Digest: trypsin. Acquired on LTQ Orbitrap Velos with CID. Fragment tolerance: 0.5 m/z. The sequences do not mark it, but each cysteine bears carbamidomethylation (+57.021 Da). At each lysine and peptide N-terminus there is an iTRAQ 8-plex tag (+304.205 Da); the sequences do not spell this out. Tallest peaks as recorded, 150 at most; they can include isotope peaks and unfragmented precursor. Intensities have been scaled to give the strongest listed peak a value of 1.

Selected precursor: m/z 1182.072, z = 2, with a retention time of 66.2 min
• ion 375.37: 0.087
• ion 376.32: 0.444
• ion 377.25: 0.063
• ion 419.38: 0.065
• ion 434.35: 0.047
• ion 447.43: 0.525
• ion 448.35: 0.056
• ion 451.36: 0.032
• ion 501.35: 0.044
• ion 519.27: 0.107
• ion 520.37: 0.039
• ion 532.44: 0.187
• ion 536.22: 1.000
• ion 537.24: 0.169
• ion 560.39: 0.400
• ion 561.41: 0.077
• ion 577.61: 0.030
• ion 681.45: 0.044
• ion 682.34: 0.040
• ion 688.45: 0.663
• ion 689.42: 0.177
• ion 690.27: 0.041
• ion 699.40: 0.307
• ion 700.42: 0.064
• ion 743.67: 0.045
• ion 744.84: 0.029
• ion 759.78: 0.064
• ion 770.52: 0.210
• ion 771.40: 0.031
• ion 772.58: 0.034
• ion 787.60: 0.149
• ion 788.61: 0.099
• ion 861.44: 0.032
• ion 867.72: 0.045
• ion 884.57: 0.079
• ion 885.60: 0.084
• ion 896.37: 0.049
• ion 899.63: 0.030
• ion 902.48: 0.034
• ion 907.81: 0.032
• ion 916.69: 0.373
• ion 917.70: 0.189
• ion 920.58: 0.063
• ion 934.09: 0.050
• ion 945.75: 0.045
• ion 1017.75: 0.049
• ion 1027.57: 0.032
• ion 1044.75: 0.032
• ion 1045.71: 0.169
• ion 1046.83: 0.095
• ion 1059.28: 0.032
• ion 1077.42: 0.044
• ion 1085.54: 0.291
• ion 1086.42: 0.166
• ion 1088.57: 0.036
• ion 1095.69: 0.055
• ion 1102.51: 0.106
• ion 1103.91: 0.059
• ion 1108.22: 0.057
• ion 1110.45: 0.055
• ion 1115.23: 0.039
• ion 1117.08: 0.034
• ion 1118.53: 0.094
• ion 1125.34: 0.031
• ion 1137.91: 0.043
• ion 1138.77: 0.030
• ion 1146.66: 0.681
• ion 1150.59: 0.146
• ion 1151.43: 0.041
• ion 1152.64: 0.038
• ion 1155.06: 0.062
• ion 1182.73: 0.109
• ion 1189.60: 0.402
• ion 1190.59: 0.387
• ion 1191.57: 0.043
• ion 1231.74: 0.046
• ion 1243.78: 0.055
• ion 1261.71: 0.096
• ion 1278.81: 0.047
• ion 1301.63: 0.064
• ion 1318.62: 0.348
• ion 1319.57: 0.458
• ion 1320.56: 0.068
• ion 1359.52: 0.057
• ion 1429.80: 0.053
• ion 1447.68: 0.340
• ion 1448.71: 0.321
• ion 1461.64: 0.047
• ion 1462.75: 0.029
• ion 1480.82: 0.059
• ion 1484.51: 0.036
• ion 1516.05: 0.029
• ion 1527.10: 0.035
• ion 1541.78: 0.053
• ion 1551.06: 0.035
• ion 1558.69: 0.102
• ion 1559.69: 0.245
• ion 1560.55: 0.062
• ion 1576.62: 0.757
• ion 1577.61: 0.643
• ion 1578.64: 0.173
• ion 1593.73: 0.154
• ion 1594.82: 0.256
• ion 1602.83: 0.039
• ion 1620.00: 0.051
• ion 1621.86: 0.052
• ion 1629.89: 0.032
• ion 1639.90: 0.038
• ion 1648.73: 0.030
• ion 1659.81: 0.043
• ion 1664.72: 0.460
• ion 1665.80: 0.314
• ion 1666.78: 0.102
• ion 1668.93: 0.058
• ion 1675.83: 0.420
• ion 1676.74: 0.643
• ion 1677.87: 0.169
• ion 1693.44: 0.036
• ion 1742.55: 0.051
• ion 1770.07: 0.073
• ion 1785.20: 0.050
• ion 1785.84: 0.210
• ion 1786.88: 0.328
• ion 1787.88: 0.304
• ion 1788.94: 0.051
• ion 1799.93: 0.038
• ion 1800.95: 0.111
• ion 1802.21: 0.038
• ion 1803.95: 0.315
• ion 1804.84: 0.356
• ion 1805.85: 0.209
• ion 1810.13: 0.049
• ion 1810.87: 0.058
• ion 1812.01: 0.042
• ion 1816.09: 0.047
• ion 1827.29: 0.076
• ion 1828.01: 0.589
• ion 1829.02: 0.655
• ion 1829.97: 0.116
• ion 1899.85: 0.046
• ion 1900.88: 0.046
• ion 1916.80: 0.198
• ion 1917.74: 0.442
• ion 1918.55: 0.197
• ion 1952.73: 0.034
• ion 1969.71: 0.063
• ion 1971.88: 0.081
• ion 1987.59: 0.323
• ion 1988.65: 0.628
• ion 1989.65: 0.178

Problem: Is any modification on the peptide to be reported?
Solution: Yes, list dioxidation on W10.

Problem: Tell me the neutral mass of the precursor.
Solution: 2362.129 Da, where the mass equals 2 times (m/z − 1.00728).

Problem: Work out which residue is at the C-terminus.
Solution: Arginine, i.e. R.

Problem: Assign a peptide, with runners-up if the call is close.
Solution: AALQVEEESW[Dioxidation]NAYPYTR, probability 90%

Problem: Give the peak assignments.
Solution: 536.22 -> y4, 699.40 -> y5, 884.57 -> y7, 1102.51 -> y8, 1189.60 -> y9, 1318.62 -> y10, 1447.68 -> y11, 1576.62 -> y12, 1675.83 -> y13, 1803.95 -> y14, 1916.80 -> y15, 376.32 -> b1, 447.43 -> b2, 560.39 -> b3, 688.45 -> b4, 787.60 -> b5, 916.69 -> b6, 1045.71 -> b7, 1261.71 -> b9, 1593.73 -> b11, 1664.72 -> b12, 1828.01 -> b13, 519.27 -> y4-17, 681.45 -> y5-18, 1085.54 -> y8-17, 1301.63 -> y10-17, 1429.80 -> y11-18, 1558.69 -> y12-18, 1559.69 -> y12-17, 1785.84 -> y14-18, 1899.85 -> y15-17, 899.63 -> b6-17, 1027.57 -> b7-18, 1243.78 -> b9-18, 1810.87 -> b13-17, 419.38 -> a2, 532.44 -> a3, 1017.75 -> a7, 1799.93 -> a13, 770.52 -> y6 or b5-17, 377.25 -> b1 isotope, 448.35 -> b2 isotope, 520.37 -> y4-17 isotope, 537.24 -> y4 isotope, 561.41 -> b3 isotope, 689.42 -> b4 isotope, 700.42 -> y5 isotope, 917.70 -> b6 isotope, 1046.83 -> b7 isotope, 1086.42 -> y8-17 isotope, 1448.71 -> y11 isotope, 1560.55 -> y12-17 isotope, 1577.61 -> y12 isotope, 1665.80 -> b12 isotope, 1804.84 -> y14 isotope, 1812.01 -> b13-17 isotope, 1829.02 -> b13 isotope, 1900.88 -> y15-17 isotope